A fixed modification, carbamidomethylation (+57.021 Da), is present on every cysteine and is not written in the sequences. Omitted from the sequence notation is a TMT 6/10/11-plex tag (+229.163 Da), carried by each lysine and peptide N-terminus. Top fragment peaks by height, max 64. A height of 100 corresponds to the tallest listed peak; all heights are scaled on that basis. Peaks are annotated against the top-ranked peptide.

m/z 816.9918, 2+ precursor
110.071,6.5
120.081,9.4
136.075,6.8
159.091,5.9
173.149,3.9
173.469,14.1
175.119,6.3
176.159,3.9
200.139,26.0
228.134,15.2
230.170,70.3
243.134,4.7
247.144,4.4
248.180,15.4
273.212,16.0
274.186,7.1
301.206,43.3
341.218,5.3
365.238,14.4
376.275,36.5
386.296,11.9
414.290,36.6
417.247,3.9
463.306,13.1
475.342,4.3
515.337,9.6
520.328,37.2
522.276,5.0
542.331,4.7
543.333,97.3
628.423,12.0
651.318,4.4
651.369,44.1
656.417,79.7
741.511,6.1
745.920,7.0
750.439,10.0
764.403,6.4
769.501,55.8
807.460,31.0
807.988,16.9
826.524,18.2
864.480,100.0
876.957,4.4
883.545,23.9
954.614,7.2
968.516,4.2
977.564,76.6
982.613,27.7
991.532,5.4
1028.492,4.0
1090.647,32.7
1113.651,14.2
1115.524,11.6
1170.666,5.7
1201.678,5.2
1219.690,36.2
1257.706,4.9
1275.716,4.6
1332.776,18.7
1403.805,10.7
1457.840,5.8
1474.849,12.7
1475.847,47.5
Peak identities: 376.275 [y1], 463.306 [y2], 520.328 [y3], 651.369 [y4], 750.439 [y5], 807.460 [y6], 864.480 [y7], 977.564 [y8], 1090.647 [y9], 1219.690 [y10], 1332.776 [y11], 301.206 [b1], 414.290 [b2], 543.333 [b3], 656.417 [b4], 769.501 [b5], 826.524 [b6], 883.545 [b7], 982.613 [b8], 1113.651 [b9], 1170.666 [b10], 1257.706 [b11], 1201.678 [y10-H2O], 273.212 [a1], 386.296 [a2], 515.337 [a3], 628.423 [a4], 741.511 [a5], 954.614 [a8], 807.988 [parent-H2O++], 228.134 [LGG internal], 243.134 [IE internal], 341.218 [ILGG internal], 230.170 [whole tag]
Match: AIEILGGVMGSK (confidence 99%)
Chemical formula: C67[13C]8H131N15[15N]2O20S; Monoisotopic mass: 1631.9686 Da; Explained intensity: 79%; Bonds covered: 11 of 11; Source protein: fumarate hydratase (CTHT_0012530, G0S168); Observed mass: 1631.969 Da; Stretches of unproven order: none

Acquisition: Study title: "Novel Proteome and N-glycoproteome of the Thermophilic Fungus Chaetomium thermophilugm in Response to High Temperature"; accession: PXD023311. The analysed material came from Thermochaetoides thermophila. Mycelium ground in liquid nitrogen, phenol extraction, trypsin digestion, TMT-10plex labelling, high-pH reversed-phase fractionation; HILIC glycopeptide enrichment with PNGase F deglycosylation; nanoLC-MS/MS data-dependent acquisition on Orbitrap. The sample: strain: CGMCC 3.17990; material: mycelium; medium: CCM medium; time: 3 days growth; temperature: 30, 50 and 55 °C mixed in one TMT set; fraction: 4. The proteins had been digested by trypsin. The mass spectrometer used was Q Exactive Plus, with HCD as the fragmentation method.